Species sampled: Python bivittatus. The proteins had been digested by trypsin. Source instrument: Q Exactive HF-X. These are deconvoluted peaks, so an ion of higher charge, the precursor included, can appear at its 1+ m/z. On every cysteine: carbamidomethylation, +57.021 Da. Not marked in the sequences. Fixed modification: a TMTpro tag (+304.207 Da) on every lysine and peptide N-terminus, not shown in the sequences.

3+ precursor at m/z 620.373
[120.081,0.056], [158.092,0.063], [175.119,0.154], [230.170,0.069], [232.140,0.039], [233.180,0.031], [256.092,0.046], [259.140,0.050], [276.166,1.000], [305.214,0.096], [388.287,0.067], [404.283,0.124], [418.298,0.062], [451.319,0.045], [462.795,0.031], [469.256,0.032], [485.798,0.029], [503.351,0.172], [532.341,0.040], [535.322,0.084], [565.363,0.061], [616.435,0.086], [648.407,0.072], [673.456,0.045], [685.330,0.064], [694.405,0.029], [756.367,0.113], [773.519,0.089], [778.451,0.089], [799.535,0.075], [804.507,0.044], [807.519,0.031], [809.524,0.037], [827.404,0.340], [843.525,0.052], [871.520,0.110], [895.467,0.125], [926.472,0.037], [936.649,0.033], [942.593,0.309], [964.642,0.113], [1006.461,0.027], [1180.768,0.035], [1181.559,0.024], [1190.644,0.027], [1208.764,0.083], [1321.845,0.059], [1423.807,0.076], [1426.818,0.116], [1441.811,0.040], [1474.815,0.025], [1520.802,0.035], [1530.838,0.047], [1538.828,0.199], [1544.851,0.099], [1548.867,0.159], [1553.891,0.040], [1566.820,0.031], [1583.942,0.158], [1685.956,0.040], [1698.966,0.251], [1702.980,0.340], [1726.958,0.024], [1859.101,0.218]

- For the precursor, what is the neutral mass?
  From (m/z − 1.00728) × 3 we get 1858.097 Da.

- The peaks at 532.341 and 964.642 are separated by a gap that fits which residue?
  A gap of 432.301 fits lysine (K) with a TMTpro tag, residue mass 432.302.

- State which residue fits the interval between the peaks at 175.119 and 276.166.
  The match is threonine (T): gap 101.047, residue mass 101.048.

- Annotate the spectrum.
  y1 at 175.119, y2 at 276.166, y7 at 895.467, y9 at 1441.811, b1 at 418.298, b2 at 532.341, b3 at 964.642, b5 at 1208.764, b6 at 1321.845, b8 at 1583.942, y1-17 at 158.092, y2-17 at 259.140, y9-18 at 1423.807, a3 at 936.649, a5 at 1180.768, parent at 1859.101, imm F at 120.081, cleaved tag at 305.214

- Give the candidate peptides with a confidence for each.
  * LNKPFIFDTR (0.99)

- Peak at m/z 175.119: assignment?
  The ion y1 gives the peak at m/z 175.119; it corresponds to the last residue (R), charge 1+.

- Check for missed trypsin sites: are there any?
  None present.

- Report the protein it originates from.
  Calnexin (CANX, A0A9F5N0B8), residues 141 to 150.

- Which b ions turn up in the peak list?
  b1, b2, b3, b5, b6 and b8.